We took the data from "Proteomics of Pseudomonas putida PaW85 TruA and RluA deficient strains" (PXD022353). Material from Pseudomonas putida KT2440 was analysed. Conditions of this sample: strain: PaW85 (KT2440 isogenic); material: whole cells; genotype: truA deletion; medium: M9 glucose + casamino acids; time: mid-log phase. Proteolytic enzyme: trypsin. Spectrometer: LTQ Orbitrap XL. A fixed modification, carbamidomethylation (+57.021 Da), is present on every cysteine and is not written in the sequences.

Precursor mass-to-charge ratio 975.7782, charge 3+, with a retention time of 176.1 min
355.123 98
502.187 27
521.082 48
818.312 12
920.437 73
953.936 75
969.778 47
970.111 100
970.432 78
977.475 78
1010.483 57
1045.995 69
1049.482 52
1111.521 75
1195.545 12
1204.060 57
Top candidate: QGADFGQMAIANSASENALEGGEMGWRK
Match confidence: 90%
Elemental formula: C122H189N37O43S2
Theoretical neutral mass: 2924.3181 Da
Cleavages seen: 7 of 27
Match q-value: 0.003
Protein: Chaperone SurA (surA, Q88QT4)
Peak annotations: [(920.437, "y8"), (1049.482, "y9"), (953.936, "y18++"), (1010.483, "y19++"), (1045.995, "y20++"), (1111.521, "y21++"), (1204.060, "y23++"), (1195.545, "y23-NH3++"), (355.123, "b4-NH3"), (502.187, "b5-NH3"), (818.312, "b8-NH3"), (969.778, "parent-H2O+++"), (970.111, "parent-NH3+++")]